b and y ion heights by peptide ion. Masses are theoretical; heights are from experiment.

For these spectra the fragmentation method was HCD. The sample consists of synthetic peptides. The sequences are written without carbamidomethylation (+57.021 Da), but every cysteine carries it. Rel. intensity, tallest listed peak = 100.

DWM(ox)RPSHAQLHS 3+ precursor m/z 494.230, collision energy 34
(106.050,94)(y1) (243.109,82)(y2) (302.114,33)(b2)
(303.129,8)(b4 2+) (346.677,10)(y6 2+) (356.193,15)(y3)
(438.720,13)(y8 2+) (463.701,30)(b7 2+) (499.219,29)(b8 2+)
(516.770,13)(y9 2+) (555.289,53)(y5) (563.248,100)(b9 2+)
(590.288,42)(y10 2+) (605.250,10)(b4) (619.790,24)(b10 2+)
(688.320,16)(b11 2+) (789.335,21)(b6) (876.432,10)(y8)

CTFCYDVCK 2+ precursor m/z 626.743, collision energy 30
(147.113,17)(y1) (262.086,42)(b2) (307.143,61)(y2)
(406.212,28)(y3) (409.154,15)(b3) (422.670,3)(y6 2+)
(496.204,7)(y7 2+) (521.239,27)(y4) (569.185,4)(b4)
(684.302,47)(y5) (844.333,72)(y6) (847.275,4)(b6)
(991.401,100)(y7) (1092.449,19)(y8)

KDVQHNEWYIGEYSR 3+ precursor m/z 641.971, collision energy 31
(175.119,7)(y1) (244.129,2)(b2) (262.151,2)(y2)
(304.661,2)(b5 2+) (343.198,2)(b3) (361.683,8)(b6 2+)
(362.685,4)(y6 2+) (425.214,14)(y3) (426.204,21)(b7 2+)
(471.256,1)(b4) (519.244,26)(b8 2+) (554.257,8)(y4)
(600.775,25)(b9 2+) (601.777,7)(y9 2+) (608.315,8)(b5)
(611.278,100)(y5) (657.317,5)(b10 2+) (685.828,2)(b11 2+)
(722.358,3)(b6) (724.362,66)(y6) (727.328,5)(y11 2+)
(750.349,2)(b12 2+) (851.401,14)(b7) (887.426,39)(y7)
(898.405,4)(y14 2+) (1037.480,9)(b8) (1073.505,16)(y8)
(1200.543,10)(b9) (1202.548,5)(y9) (1316.591,3)(y10)

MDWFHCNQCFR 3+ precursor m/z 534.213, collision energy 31
(175.119,8)(y1) (247.075,14)(b2) (322.187,5)(y2)
(433.154,2)(b3) (482.218,12)(y3) (511.208,77)(y7 2+)
(584.742,47)(y8 2+) (610.277,7)(y4) (677.782,44)(y9 2+)
(724.320,17)(y5) (735.296,100)(y10 2+) (884.350,51)(y6)
(1021.409,28)(y7) (1168.478,7)(y8)

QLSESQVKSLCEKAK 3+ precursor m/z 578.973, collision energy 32
(147.113,17)(y1) (218.150,15)(y2) (242.150,9)(b2)
(329.182,5)(b3) (346.245,6)(y3) (418.221,3)(y7 2+)
(475.287,4)(y4) (482.268,14)(y8 2+) (531.802,9)(y9 2+)
(595.832,5)(y10 2+) (635.318,23)(y5) (639.348,64)(y11 2+)
(703.869,22)(y12 2+) (747.385,100)(y13 2+) (748.402,30)(y6)
(794.904,3)(b14 2+) (803.927,11)(y14 2+) (835.434,34)(y7)
(963.529,19)(y8) (1062.598,7)(y9)

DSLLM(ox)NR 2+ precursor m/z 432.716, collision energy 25
(175.119,3)(y1) (203.066,19)(b2) (275.144,8)(y4 2+)
(289.162,12)(y2) (316.150,15)(b3) (331.686,26)(y5 2+)
(375.202,3)(y6 2+) (429.234,3)(b4) (436.197,57)(y3)
(549.281,100)(y4) (576.270,1)(b5) (662.365,36)(y5)
(749.397,1)(y6)

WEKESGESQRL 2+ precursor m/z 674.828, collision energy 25
(288.203,4)(y2) (316.129,22)(b2) (416.262,3)(y3)
(444.224,5)(b3) (503.294,12)(y4) (517.267,100)(y9 2+)
(573.267,19)(b4) (581.789,19)(y10 2+) (609.281,10)(b10 2+)
(632.336,3)(y5) (660.299,6)(b5) (689.358,22)(y6)
(776.390,47)(y7) (846.363,4)(b7) (905.432,55)(y8)
(1033.527,40)(y9) (1162.570,7)(y10)

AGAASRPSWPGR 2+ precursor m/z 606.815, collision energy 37
(129.066,18)(b2) (175.119,69)(y1) (200.103,51)(b3)
(271.140,9)(b4) (329.193,38)(y3) (428.233,5)(y7 2+)
(514.273,22)(b6) (515.273,14)(y4) (571.297,6)(y11 2+)
(602.305,6)(y5) (698.358,14)(b8) (699.357,100)(y6)
(884.437,41)(b9) (1038.512,21)(b11)

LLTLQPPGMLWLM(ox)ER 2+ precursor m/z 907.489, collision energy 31
(175.119,2)(y1) (227.175,13)(b2) (304.162,1)(y2)
(328.223,24)(b3) (441.307,6)(b4) (451.197,1)(y3)
(564.281,2)(y4) (569.366,6)(b5) (574.783,7)(y9 2+)
(623.310,75)(y10 2+) (666.419,1)(b6) (750.360,4)(y5)
(863.444,4)(y6) (1051.506,3)(y8) (1148.559,13)(y9)
(1245.612,100)(y10) (1373.670,9)(y11) (1486.755,1)(y12)
(1587.802,1)(y13)

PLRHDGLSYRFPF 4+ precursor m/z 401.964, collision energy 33
(166.086,12)(y1) (211.144,2)(b2) (252.656,3)(b4 2+)
(263.139,9)(y2) (310.169,14)(b5 2+) (338.680,16)(b6 2+)
(367.245,4)(b3) (395.222,7)(b7 2+) (399.216,100)(b10 3+)
(438.738,7)(b8 2+) (448.239,4)(b11 3+) (493.758,3)(y8 2+)
(504.304,2)(b4) (566.309,4)(y4) (598.320,8)(b10 2+)
(676.353,4)(b6) (729.372,2)(y5)

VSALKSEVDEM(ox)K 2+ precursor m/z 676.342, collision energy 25
(147.113,14)(y1) (187.108,10)(b2) (258.145,32)(b3)
(294.148,40)(y2) (371.229,38)(b4) (423.191,38)(y3)
(491.232,14)(y8 2+) (499.324,15)(b5) (529.772,6)(b10 2+)
(538.218,19)(y4) (547.774,23)(y9 2+) (583.292,47)(y10 2+)
(586.356,11)(b6) (603.290,5)(b11 2+) (626.808,63)(y11 2+)
(637.286,16)(y5) (715.398,14)(b7) (766.329,16)(y6)
(814.467,17)(b8) (853.361,100)(y7) (929.494,45)(b9)
(981.456,53)(y8) (1058.536,24)(b10) (1094.540,13)(y9)
(1165.577,7)(y10) (1205.572,13)(b11) (1252.609,2)(y11)